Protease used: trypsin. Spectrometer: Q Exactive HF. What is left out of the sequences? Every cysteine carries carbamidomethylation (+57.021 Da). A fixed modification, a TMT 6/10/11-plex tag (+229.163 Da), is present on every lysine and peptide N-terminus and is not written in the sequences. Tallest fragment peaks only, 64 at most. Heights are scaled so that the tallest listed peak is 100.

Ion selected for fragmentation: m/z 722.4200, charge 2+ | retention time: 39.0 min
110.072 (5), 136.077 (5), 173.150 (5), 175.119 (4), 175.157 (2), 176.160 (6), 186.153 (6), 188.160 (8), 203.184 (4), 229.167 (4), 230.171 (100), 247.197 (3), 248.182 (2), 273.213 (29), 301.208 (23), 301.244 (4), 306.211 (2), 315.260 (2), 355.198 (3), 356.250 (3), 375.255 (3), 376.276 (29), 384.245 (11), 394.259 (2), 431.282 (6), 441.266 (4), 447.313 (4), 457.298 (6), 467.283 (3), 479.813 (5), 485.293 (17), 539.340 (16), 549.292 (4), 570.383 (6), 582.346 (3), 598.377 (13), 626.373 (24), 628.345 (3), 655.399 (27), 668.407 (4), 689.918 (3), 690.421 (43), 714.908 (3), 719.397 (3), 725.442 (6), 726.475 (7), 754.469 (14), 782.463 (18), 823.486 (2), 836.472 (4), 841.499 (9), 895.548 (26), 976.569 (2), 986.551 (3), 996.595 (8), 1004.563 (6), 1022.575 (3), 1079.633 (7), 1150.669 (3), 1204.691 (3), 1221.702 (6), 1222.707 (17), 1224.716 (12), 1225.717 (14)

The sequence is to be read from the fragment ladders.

The 2+ precursor at m/z 722.4200 corresponds to a neutral mass of 1442.825 Da.

y series, C-terminal end first, starting from the mass of water plus a proton (19.018):
y1 376.276: +357.258 = K(+229.16)
y2 539.340: +163.064 = Y
y3 626.373: +87.033 = S
y4 725.442: +99.069 = V
y5 782.463: +57.021 = G
y6 895.548: +113.085 = L/I
y7 996.595: +101.047 = T
From the last y ion to the intact peptide (MH+): 447.24 = a gap consistent with A + M(+15.99), or M + S, after taking off the terminal +229.16

From the N-terminus, the b series, with one proton (1.007) as its origin:
b1 301.208: +300.201 = A with the terminal +229.16
b3 549.292: +248.084 = a gap consistent with M(+15.99) + T
b5 719.397: +170.105 = a gap consistent with A + V, or G + L/I

Across the two ladders, b 301.208 to the complement of y 996.595: 147.04 = M(+15.99)

Peptide matched to the spectrum: AM(ox)TLGVSYK, computed mass 1442.821 Da. Note that the steps do not separate L from I.

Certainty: 99%
Peaks accounted for:
ion	m/z
cleaved tag	230.171
precursor-CH4SO^2	690.421
a1	273.213
y1	376.276
b5-CH4SO	655.399
y6	895.548
y3	626.373
b1	301.208
y5	782.463
b3-CH4SO	485.293
y2	539.340
b6-CH4SO	754.469
b4-CH4SO	598.377
b2-CH4SO	384.245
b7-CH4SO	841.499
y7	996.595
y8-CH4SO	1079.633
y4	725.442
b8-CH4SO	1004.563
imm. Y	136.077
b3	549.292
b5	719.397